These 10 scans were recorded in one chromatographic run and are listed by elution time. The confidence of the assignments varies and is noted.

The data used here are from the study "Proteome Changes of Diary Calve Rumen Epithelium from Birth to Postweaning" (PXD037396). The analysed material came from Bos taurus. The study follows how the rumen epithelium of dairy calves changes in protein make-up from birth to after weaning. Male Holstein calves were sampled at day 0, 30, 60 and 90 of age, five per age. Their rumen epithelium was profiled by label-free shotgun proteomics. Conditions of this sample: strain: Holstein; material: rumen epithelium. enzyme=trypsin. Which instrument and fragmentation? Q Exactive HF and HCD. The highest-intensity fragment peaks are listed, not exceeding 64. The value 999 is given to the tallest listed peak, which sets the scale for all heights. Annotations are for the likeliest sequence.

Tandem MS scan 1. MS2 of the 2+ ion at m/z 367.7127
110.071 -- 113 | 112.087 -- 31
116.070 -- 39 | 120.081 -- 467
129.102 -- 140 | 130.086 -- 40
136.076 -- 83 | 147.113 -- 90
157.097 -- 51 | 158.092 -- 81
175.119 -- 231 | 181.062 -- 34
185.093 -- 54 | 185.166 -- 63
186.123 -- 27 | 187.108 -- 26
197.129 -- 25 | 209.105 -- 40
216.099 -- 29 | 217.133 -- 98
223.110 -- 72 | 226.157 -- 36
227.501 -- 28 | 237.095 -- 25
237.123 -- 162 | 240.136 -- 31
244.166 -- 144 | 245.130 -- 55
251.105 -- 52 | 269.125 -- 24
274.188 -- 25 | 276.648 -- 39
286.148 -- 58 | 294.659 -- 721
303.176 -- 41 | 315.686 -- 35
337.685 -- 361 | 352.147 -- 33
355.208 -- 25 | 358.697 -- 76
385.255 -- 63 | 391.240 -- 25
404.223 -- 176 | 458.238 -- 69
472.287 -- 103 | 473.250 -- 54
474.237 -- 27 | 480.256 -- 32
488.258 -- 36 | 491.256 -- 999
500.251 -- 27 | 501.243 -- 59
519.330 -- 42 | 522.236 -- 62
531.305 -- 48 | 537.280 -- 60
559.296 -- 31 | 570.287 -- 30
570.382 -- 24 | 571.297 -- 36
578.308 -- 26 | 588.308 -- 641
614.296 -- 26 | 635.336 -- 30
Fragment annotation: no assignments
Assignment: unassigned

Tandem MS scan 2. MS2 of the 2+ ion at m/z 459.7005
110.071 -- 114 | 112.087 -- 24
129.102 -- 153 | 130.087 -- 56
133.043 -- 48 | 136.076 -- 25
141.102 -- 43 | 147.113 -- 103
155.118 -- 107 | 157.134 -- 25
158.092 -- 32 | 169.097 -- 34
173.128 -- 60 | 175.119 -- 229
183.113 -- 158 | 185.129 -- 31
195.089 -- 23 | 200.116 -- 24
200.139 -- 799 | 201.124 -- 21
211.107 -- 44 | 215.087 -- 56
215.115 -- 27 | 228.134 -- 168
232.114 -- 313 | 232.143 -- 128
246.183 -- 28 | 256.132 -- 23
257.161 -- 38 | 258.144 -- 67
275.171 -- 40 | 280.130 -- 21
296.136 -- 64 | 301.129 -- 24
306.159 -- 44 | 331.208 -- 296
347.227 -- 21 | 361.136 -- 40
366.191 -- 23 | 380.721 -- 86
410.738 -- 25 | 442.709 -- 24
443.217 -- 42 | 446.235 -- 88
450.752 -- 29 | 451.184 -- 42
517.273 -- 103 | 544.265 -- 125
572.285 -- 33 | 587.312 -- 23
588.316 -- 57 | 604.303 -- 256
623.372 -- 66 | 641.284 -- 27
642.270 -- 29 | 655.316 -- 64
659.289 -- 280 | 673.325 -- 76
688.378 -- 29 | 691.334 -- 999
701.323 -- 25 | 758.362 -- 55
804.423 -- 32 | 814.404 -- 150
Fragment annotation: {"147.113": "y1 +K", "659.289": "y5", "758.362": "y6 +V", "129.102": "y1-H2O", "130.087": "y1-NH3", "641.284": "y5-H2O", "642.270": "y5-NH3", "133.043": "a1", "232.114": "a2", "451.184": "p-NH3 2+", "110.071": "immonium H"}
Assignment: C(+57.02)VHSQC(+57.02)K (about even, 40%) or C(+57.02)VHSC(+57.02)QK (less likely, 15%)
Two adjacent residues could be the other way round.

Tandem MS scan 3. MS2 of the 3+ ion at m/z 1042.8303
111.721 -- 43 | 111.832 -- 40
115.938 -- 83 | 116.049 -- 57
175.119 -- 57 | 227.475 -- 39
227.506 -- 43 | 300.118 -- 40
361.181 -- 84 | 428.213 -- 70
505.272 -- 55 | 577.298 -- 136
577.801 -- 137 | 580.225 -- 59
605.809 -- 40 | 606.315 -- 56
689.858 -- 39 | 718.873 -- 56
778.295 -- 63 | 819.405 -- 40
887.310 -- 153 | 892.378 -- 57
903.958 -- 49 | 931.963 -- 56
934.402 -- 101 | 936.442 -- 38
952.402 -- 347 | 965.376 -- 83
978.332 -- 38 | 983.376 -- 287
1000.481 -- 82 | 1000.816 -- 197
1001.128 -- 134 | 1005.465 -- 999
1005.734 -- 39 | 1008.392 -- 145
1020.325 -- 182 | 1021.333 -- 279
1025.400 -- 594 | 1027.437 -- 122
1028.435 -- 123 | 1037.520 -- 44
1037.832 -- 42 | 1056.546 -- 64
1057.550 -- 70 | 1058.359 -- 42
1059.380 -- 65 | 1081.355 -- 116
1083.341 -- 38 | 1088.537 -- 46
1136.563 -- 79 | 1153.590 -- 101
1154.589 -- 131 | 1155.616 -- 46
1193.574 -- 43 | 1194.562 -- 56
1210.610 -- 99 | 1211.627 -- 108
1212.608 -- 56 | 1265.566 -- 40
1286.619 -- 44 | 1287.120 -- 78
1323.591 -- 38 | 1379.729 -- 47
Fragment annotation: no assignments
Assignment: no peptide assigned

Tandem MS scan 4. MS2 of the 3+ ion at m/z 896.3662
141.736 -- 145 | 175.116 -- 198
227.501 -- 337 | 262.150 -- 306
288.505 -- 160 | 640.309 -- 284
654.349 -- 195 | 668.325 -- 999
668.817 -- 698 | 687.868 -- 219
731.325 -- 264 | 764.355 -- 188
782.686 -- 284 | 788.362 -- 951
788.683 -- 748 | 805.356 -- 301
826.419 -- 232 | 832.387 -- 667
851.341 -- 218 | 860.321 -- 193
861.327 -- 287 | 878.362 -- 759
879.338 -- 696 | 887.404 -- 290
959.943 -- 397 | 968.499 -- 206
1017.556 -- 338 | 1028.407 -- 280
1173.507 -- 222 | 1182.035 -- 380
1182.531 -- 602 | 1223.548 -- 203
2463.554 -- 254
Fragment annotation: no assignments
Assignment: unidentified

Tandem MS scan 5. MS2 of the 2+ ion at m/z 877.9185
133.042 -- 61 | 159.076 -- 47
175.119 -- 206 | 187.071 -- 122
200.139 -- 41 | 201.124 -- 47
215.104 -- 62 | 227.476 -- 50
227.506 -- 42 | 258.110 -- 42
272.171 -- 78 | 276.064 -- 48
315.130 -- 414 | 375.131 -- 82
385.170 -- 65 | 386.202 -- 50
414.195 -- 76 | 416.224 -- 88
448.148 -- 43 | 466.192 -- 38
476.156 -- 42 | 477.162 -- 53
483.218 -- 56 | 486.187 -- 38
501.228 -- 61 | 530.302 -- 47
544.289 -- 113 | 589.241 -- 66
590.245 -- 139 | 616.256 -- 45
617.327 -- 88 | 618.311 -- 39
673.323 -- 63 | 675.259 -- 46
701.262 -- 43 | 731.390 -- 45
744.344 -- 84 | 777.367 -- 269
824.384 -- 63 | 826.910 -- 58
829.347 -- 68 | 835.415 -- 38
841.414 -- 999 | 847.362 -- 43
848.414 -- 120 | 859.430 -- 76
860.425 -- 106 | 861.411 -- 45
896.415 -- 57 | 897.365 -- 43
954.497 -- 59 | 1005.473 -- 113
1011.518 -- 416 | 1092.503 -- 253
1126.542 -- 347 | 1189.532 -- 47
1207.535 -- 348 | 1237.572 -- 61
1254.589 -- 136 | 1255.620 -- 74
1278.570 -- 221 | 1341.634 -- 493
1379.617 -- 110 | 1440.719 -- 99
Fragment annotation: no assignments
Assignment: not identified

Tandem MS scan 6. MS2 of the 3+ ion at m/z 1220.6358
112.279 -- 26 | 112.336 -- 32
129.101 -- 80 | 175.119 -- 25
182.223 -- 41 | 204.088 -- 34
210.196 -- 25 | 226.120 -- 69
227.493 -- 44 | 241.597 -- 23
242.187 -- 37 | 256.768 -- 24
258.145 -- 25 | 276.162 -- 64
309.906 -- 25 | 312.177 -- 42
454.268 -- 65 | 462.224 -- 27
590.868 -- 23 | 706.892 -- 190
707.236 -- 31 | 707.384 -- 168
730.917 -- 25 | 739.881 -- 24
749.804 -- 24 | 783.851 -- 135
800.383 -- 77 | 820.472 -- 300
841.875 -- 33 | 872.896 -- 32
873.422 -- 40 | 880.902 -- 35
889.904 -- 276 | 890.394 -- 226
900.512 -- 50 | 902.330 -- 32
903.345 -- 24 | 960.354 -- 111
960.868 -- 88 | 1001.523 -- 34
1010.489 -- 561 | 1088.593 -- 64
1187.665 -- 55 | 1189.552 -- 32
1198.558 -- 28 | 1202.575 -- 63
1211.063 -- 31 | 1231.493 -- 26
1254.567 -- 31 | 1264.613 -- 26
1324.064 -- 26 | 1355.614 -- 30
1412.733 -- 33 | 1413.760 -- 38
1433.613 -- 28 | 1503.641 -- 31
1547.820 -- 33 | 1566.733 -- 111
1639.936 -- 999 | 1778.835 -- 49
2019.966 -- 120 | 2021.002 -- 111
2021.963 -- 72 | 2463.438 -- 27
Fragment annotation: no assignments
Assignment: no reliable match

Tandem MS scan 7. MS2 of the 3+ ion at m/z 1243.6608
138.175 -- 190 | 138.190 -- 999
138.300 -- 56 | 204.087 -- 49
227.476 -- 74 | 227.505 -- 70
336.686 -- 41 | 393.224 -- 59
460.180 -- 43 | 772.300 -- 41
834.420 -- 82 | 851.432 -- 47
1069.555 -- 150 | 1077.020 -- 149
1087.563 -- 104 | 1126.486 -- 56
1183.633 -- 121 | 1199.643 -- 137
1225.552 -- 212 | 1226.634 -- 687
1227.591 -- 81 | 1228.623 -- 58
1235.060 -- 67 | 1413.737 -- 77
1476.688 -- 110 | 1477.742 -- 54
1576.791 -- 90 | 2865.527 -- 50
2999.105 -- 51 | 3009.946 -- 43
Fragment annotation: no assignments
Assignment: not identified

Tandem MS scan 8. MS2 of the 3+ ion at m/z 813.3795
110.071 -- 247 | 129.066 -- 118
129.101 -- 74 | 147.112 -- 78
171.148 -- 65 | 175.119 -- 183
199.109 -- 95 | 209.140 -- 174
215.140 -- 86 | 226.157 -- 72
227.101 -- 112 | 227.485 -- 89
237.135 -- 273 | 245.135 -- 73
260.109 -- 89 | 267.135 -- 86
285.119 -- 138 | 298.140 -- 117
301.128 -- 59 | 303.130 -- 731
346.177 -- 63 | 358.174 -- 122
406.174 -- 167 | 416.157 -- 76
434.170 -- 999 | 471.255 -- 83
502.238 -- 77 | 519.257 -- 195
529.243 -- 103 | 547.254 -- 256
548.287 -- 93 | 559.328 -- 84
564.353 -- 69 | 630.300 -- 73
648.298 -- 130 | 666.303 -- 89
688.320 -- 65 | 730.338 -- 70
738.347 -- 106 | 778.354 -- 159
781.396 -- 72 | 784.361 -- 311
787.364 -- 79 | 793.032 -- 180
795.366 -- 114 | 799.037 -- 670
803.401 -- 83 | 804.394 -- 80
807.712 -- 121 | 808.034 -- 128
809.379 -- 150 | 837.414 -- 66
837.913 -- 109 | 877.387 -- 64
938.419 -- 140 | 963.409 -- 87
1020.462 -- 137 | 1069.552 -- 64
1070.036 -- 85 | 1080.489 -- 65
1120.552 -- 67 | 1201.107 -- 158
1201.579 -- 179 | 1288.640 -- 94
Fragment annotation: no assignments
Assignment: not identified

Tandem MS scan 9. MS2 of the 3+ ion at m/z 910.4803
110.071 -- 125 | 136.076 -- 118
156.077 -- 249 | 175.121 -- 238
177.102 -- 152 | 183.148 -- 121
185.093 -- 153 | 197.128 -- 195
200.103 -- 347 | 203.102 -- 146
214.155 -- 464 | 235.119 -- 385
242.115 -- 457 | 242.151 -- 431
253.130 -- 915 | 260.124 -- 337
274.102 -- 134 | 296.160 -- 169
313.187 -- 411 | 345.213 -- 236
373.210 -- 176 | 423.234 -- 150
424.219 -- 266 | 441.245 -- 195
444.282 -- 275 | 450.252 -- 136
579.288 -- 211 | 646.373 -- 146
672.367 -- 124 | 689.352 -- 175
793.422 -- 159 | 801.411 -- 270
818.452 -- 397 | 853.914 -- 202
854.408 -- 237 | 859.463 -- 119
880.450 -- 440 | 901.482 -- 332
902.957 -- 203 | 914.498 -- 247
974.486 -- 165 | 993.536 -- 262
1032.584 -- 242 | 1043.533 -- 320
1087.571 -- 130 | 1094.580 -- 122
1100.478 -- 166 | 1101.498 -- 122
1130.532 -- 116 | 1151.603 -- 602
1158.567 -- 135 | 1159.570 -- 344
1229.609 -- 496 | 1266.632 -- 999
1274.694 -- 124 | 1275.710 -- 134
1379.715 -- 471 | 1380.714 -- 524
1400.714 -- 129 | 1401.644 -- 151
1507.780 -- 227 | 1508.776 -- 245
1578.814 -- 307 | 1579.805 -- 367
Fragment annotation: no assignments
Assignment: unidentified
Some peaks fit a peptide that may have been co-isolated: GFSEGLWEIENNPTVK, charge 2, m/z 910.44; its peaks: y4 444.282, y6 672.367, y7 801.411, y8 914.498, y9 1043.533, y10 1229.609

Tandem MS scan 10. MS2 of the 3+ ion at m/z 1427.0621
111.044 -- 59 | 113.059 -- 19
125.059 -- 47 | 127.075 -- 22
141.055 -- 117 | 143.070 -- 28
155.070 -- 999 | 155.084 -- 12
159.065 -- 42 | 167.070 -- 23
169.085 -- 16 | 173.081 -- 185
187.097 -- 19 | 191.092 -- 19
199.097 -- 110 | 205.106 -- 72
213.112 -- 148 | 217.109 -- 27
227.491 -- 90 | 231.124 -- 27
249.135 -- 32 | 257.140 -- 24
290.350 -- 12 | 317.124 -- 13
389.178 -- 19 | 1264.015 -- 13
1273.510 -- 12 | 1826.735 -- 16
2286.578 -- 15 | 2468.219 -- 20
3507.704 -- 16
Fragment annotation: no assignments
Assignment: no confident match